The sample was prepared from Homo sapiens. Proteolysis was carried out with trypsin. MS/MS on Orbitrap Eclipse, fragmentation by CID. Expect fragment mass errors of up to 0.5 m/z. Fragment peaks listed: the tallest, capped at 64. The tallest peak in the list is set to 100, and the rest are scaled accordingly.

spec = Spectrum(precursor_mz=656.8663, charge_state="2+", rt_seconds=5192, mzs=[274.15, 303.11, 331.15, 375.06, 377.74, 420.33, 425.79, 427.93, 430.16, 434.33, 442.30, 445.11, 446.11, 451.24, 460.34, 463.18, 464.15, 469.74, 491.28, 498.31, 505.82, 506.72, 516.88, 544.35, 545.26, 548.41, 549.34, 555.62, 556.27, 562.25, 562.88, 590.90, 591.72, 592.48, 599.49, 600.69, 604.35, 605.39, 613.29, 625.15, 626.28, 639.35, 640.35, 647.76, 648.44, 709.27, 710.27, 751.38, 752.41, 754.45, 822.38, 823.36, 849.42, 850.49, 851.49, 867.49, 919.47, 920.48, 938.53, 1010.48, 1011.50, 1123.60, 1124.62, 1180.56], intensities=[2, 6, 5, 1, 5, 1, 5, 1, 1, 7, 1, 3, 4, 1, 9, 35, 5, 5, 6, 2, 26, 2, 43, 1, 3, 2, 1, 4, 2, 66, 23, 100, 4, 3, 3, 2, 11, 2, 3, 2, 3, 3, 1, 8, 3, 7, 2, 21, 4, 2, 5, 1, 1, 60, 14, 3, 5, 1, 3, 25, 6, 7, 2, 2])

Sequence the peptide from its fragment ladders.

The precursor is at m/z 656.8663, its charge is 2+, and its neutral mass is 1311.718 Da.

y ions: C-terminus first, starting mass water plus a proton (19.018):
y? 303.11: +284.09 = tentatively F + H, or H + M(+15.99), or Q + R, order unknown
y? 463.18: +160.07 = C(+57.02)
y? 562.25: +99.07 = V
y? 709.27: +147.02 = F
y? 822.38: +113.11 = L/I
Subtracting the last y ion from MH+: 490.35 = tentatively W, or A + D, or E + G, or S + V, after taking off the terminal +304.21, order unknown

Series: b; read from: N-terminus; start: a proton (1.007):
b? 491.28: +490.27 = tentatively W, or A + D, or E + G, or S + V, after taking off the terminal +304.21, order unknown
b? 604.35: +113.07 = L/I
b? 751.38: +147.03 = F
b? 850.49: +99.11 = V
b? 1010.48: +159.99 = C(+57.02)
b? 1123.60: +113.12 = L/I
b? 1180.56: +56.96 = G
Beyond the last b ion, up to the whole peptide (MH+, less water): 114.15 = N

Result: {490.27}LFVC[+57.0215]LGN, incomplete where a mass is shown. Each L may be isoleucine.

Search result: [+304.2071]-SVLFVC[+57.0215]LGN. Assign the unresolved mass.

[+304.2071]-SV accounts for the 490.27 gap (calc. 490.308).
Whole peptide: calculated 1311.718 Da, measured 1311.718.

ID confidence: 0.99
Explained peaks: y3 303.11 | y4-H2O 445.11 | y4-NH3 446.11 | y4 463.18 | y4 M+1 464.15 | b2 491.28 | y5-NH3 545.26 | y5 562.25 | b3 604.35 | b3 M+1 605.39 | y6 709.27 | y6 M+1 710.27 | b4 751.38 | b4 M+1 752.41 | y7 822.38 | y7 M+1 823.36 | b5 850.49 | b5 M+1 851.49 | b6 1010.48 | b6 M+1 1011.50 | b7 1123.60 | b7 M+1 1124.62 | b8 1180.56